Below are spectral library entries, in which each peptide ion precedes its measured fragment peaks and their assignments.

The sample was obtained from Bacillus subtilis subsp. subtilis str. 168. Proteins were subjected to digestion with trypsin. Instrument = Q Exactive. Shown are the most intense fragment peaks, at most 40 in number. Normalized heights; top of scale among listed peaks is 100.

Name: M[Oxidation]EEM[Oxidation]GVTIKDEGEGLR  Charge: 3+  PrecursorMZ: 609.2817
<pre>
1. 110.072 = 67
2. 129.066 = 8
3. 129.102 = 100
4. 130.087 = 21
5. 138.055 = 13
6. 147.113 = 38
7. 167.082 = 7
8. 175.119 = 19 = y1
9. 185.092 = 16
10. 187.145 = 9
11. 196.145 = 28
12. 197.129 = 16
13. 213.087 = 11 = b2-CH4SO
14. 214.155 = 43
15. 224.041 = 7
16. 235.120 = 7
17. 242.150 = 12
18. 246.182 = 13
19. 249.091 = 20 = a2
20. 251.150 = 8
21. 259.075 = 14 = b2-H2O
22. 277.085 = 14 = b2
23. 345.224 = 14 = y3
24. 350.219 = 10
25. 355.069 = 12
26. 387.171 = 8
27. 388.254 = 12
28. 406.128 = 9 = b3
29. 531.290 = 19 = y5
30. 660.333 = 33 = y6
31. 678.862 = 8
32. 773.419 = 38
33. 775.359 = 71 = y7
34. 903.453 = 58 = y8
35. 972.384 = 15
36. 999.456 = 7
37. 1016.535 = 9 = y9
38. 1117.571 = 11
39. 1117.583 = 17 = y10
40. 1234.652 = 33
</pre>
ID confidence: 99%

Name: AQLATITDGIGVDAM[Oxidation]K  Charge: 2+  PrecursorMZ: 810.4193
<pre>
1. 110.072 = 11
2. 129.102 = 18 = y1-H2O
3. 130.087 = 5 = y1-NH3
4. 136.076 = 10
5. 147.113 = 10 = y1
6. 166.050 = 4
7. 183.077 = 20 = b2-NH3
8. 185.129 = 6 = internal LA
9. 186.087 = 5
10. 199.181 = 5
11. 200.103 = 100 = b2
12. 201.087 = 5
13. 268.165 = 12
14. 294.147 = 8 = y2
15. 313.188 = 39 = b3
16. 341.182 = 5
17. 365.186 = 9 = y3
18. 366.178 = 10
19. 384.224 = 6 = b4
20. 396.225 = 5
21. 467.262 = 9 = b5-H2O
22. 480.212 = 12 = y4
23. 485.270 = 6 = b5
24. 572.305 = 8 = y6-CH4SO
25. 636.302 = 14 = y6
26. 742.414 = 10 = y8-CH4SO
27. 806.403 = 18 = y8
28. 861.416 = 5
29. 921.432 = 7 = y9
30. 958.485 = 12 = y10-CH4SO
31. 1022.485 = 30 = y10
32. 1071.562 = 5 = y11-CH4SO
33. 1135.572 = 14 = y11
34. 1172.621 = 9 = y12-CH4SO
35. 1236.617 = 19 = y12
36. 1243.649 = 7 = y13-CH4SO
37. 1289.631 = 4 = y13-H2O
38. 1307.646 = 13 = y13
39. 1420.735 = 8 = y14
40. 1562.877 = 23
</pre>
ID confidence: 99%